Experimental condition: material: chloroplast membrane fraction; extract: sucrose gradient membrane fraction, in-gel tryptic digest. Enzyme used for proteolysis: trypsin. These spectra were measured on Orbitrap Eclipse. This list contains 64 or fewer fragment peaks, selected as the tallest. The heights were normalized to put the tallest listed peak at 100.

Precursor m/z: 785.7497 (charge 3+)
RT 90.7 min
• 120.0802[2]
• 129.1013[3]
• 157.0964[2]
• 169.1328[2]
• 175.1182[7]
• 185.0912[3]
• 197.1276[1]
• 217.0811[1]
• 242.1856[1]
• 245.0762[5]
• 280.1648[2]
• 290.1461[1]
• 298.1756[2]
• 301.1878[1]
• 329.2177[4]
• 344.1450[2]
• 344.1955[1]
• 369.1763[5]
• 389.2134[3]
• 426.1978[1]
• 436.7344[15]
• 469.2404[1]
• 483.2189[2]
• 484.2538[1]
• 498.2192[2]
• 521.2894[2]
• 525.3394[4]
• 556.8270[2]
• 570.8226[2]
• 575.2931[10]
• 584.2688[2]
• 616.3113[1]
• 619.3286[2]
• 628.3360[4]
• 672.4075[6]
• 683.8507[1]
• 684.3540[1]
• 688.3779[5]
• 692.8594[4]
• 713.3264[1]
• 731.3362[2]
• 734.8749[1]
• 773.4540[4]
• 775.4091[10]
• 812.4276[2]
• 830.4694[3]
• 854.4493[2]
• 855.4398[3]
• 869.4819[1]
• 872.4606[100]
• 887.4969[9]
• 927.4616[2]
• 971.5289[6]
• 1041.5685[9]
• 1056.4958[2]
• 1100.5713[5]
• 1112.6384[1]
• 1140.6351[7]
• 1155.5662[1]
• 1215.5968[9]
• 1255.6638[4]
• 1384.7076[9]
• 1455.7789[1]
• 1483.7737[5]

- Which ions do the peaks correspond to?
  175.1182 y1 +R
290.1461 y2 +D
389.2134 y3 +V
575.2931 y4 +W
688.3779 y5 +I
775.4091 y6 +S
872.4606 y7 +P
436.7344 y7++
971.5289 y8 +V
1100.5713 y9 +E
1215.5968 y10 +D
734.8749 y13++ +PGV
242.1856 b2 +KL
329.2177 b3 +S
525.3394 b5 +PV
672.4075 b6 +F
773.4540 b7 +T
830.4694 b8 +G
887.4969 b9 +G
1041.5685 b11 +PG
521.2894 b11++
1140.6351 b12 +V
570.8226 b12++
1255.6638 b13 +D
628.3360 b13++
1384.7076 b14 +E
692.8594 b14++
1483.7737 b15 +V
854.4493 y7-H2O
855.4398 y7-NH3
869.4819 b9-H2O
619.3286 b13-H2O++
683.8507 b14-H2O++
1112.6384 a12
1455.7789 a15
129.1013 int(GV-CO)
157.0964 int(GV)
169.1328 int(PV-CO)
185.0912 int(SP)
197.1276 int(PV)
217.0811 int(DE-CO)
245.0762 int(DE)
280.1648 int(LSP-H2O)
298.1756 int(LSP)
344.1450 int(VDE)
344.1955 int(PVF)
369.1763 int(PGVD)
484.2538 int(PSIW)
498.2192 int(PGVDE)
120.0802 immonium F
684.3540 b14-H2O++ M+1

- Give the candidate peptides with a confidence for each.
  KLSPVFTGGPGVDEVPSIWVDR
P(correct): 99%

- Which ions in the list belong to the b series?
  b2, b3, b5, b6, b7, b8, b9, b11, b12, b13, b14 and b15.

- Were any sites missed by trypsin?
  1; cleavage was missed after K1.

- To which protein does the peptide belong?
  Protein TOC75, chloroplastic (TOC75, Q43715, Pisum sativum), residues 532 to 553 (other genes whose proteins hold it: 1).

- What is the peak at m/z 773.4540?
  mz=773.4540; ion=b7; description=the first 7 residues (KLSPVFT), charge 1+